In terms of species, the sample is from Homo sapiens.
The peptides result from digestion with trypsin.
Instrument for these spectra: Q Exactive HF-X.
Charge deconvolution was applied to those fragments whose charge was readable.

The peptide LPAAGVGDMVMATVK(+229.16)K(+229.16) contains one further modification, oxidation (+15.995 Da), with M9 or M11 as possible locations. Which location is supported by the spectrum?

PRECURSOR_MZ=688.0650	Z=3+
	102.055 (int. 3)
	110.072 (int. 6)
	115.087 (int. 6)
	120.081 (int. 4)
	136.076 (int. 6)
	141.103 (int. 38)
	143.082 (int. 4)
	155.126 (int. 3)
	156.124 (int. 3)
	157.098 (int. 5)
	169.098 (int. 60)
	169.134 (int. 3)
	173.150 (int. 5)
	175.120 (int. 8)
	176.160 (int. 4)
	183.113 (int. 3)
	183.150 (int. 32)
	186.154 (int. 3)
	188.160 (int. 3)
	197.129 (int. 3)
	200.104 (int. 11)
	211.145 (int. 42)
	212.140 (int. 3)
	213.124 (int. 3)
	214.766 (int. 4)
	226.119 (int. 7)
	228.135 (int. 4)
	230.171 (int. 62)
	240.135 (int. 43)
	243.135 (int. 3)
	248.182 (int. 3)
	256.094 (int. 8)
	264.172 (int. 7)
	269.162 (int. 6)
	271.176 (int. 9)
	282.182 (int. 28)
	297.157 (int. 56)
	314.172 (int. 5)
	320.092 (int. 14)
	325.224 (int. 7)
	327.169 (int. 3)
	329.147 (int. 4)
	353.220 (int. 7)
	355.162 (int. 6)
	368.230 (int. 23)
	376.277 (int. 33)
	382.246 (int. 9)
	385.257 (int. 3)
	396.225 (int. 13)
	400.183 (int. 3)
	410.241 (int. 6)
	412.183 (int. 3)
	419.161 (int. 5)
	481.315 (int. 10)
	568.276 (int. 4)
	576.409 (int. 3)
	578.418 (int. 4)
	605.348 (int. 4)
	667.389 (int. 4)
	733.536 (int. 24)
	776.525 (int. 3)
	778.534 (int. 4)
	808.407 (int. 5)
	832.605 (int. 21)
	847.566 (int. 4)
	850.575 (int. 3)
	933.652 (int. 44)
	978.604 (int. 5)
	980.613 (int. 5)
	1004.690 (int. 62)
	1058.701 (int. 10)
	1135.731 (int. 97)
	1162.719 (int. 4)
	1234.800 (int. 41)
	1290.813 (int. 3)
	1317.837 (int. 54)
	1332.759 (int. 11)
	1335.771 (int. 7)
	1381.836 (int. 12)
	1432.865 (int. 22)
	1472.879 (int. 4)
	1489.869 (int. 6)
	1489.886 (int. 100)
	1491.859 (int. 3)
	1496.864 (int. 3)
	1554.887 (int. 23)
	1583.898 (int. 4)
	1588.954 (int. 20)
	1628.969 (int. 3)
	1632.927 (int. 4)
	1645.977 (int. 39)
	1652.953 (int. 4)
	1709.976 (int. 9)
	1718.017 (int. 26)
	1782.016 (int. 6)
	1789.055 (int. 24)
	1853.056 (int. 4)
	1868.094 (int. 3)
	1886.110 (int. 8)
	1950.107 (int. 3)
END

y6 at 1135.731 and y7 at 1234.800 can be explained by M9 but not by M11. The modification resides on M9; written in full, LPAAGVGDM(+15.99)VMATVK(+229.16)K(+229.16).

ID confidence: almost certain
Annotated peaks:
376.28 y1
733.54 y2
832.61 y3
933.65 y4
1004.69 y5
1135.73 y6
1234.80 y7
1381.84 y8
1496.86 y9
1652.95 y11
1709.98 y12
211.15 b2
282.18 b3
353.22 b4
410.24 b5
1317.84 y8-CH4SO
1432.87 y9-CH4SO
1489.89 y10-CH4SO
1588.95 y11-CH4SO
1645.98 y12-CH4SO
264.17 b3-H2O
183.15 a2
325.22 a4
382.25 a5
200.10 internal-AAG
228.14 internal-AGV
240.14 internal-PAA
297.16 internal-PAAG
320.09 internal-GDM(+15.99)
329.15 internal-GVGD
396.23 internal-PAAGV
419.16 internal-VGDM(+15.99)
230.17 intact tag